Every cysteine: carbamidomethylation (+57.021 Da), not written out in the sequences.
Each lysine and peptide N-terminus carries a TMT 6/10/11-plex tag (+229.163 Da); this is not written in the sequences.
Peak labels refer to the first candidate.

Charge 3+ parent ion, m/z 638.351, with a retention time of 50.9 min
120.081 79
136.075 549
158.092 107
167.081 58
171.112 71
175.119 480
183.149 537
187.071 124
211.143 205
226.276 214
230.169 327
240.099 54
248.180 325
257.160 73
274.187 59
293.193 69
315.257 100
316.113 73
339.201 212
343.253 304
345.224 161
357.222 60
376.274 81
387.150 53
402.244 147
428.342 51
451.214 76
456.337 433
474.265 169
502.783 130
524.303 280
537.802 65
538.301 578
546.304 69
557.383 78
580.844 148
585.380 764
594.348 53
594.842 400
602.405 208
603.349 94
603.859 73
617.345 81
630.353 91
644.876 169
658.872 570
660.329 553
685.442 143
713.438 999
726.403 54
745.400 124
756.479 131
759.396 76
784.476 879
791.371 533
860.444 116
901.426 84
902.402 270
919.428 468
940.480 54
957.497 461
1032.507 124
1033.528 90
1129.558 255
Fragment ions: y1+ +R (175.119), y2+ +V (274.187), y3+ +A (345.224), y4+ +E (474.265), y6+ +GE (660.329), y7+ +M (791.371), y8+ +Q (919.428), y9+ +I (1032.507), y10+ +P (1129.558), b1+ +L (343.253), b2+ +I (456.337), b3+ +E (585.380), b4+ +Q (713.438), b5+ +A (784.476), y1-NH3+ (158.092), y2-NH3+ (257.160), y8-H2O+ (901.426), y8-NH3+ (902.402), y8-H2O++ (451.214), a1+ (315.257), a2+ (428.342), a3+ (557.383), a4+ (685.442), a5+ (756.479), int. AV (171.112), int. PI-CO (183.149), int. GE (187.071), int. PI (211.143), int. GEE (316.113), int. PIQ (339.201), int. GEEA (387.150), cleaved tag (230.169)
Proposed sequence: LIEQAPIQMGEEAVR
Probability correct: 0.99
Elemental formula: C80[13C]4H142N21[15N]O26S
Calculated monoisotopic mass: 1912.0291 Da
Share of listed intensity explained: 61%
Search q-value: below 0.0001
Protein match: Telomere-associated protein RIF1 (RIF1, Q5UIP0)
Protein positions: 169-183
Organism: Homo sapiens
Order taken from the database: G10-E11

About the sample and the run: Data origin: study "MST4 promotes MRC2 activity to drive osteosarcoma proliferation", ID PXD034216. Derived from Homo sapiens. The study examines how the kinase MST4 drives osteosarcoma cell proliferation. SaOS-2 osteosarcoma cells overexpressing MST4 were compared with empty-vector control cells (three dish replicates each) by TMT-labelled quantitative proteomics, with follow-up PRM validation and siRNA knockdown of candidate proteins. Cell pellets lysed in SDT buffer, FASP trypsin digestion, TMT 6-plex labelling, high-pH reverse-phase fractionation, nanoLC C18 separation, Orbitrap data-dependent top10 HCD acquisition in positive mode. Experimental condition: strain: SaOS-2; material: osteosarcoma cells; tmt mix: MST4 overexpression and empty vector control, three replicates each. enzyme=trypsin. Spectra were acquired by HCD fragmentation; the instrument was Orbitrap Fusion.